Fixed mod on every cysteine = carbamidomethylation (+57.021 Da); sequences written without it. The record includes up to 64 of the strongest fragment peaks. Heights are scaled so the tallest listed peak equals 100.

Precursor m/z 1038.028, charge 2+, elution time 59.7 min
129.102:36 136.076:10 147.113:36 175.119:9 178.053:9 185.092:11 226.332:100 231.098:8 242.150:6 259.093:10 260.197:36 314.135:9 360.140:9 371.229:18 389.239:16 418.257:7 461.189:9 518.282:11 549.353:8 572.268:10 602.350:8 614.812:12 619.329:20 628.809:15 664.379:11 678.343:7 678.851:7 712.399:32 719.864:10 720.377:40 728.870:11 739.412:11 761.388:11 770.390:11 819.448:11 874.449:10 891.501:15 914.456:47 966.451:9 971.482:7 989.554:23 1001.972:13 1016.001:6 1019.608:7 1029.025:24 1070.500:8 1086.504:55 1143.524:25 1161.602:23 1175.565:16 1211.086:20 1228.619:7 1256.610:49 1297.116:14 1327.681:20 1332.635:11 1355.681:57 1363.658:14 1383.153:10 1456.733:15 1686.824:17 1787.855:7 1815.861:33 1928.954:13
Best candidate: IVDRIDSDGDGLVTTEELK
Conf.: near certain
Other candidates: none
Intensity explained: 69% | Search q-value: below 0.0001
Assignments: y1-H2O 129.10; y1 147.11; int(TE) 231.10; int(EE) 259.09; y2 260.20; int(TEE) 360.14; y3-H2O 371.23; y3 389.24; int(TTEE) 461.19; y4 518.28; b11²⁺ 572.27; y5 619.33; b12²⁺ 628.81; b13²⁺ 678.34; b13²⁺ M+1 678.85; b6 712.40; b14-H2O²⁺ 719.86; y6 720.38; b14²⁺ 728.87; b15-H2O²⁺ 770.39; y7 819.45; b8 914.46; b9 971.48; y9 989.55; parent-H2O²⁺ 1029.03; b10 1086.50; b11 1143.52; y11 1161.60; a12 1228.62; b12 1256.61; a13 1327.68; b13 1355.68; y13 1363.66; b14 1456.73; b16 1686.82; a17 1787.86; b17 1815.86; b18 1928.95

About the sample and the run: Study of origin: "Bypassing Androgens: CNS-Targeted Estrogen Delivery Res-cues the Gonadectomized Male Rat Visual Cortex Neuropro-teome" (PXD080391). Sample species: Rattus norvegicus. The study asks how androgen deprivation by orchiectomy changes the visual cortex proteome of male Brown Norway rats. It also tests whether brain-targeted estradiol delivery from DHED prodrug eye drops reverses these changes. The discovery comparison is intact (naive) versus orchiectomized rats, n=5 each; a second set compares orchiectomized rats given DHED or vehicle eye drops for 21 days. Conditions of this sample: strain: Brown Norway; material: visual cortex. The proteins were cleaved with trypsin. Acquired on Orbitrap Exploris 480.